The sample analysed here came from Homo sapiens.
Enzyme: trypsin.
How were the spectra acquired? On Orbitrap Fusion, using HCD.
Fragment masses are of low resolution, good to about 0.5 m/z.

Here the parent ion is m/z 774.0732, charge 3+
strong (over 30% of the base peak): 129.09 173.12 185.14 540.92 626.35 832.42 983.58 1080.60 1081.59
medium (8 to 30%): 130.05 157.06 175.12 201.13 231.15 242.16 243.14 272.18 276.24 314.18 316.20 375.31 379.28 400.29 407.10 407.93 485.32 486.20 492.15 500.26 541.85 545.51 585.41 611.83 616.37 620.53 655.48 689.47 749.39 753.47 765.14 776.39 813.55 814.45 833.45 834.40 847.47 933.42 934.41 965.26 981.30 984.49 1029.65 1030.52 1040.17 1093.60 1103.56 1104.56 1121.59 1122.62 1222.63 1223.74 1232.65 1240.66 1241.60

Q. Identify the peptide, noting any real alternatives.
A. IQHQLESEKFPPLFPEGPAR
Confidence: near certain

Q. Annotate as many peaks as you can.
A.
y1: 175.12
b2: 242.16
b6 2+: 375.31
b3: 379.28
y4: 400.29
y10 2+: 540.92
b10-H2O 2+: 611.83
y6: 626.35
b6: 749.39
y9: 983.58
y9 13C: 984.49
y18 2+: 1040.17
y10: 1080.60
y10 13C: 1081.59
b9: 1093.60
b10-H2O: 1222.63
b10: 1240.66
b10 13C: 1241.60

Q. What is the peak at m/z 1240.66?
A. m/z 1240.66 represents b10, namely the first 10 residues (IQHQLESEKF), charge 1+.

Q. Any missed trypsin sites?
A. The chain stayed uncut after K9, which makes 1.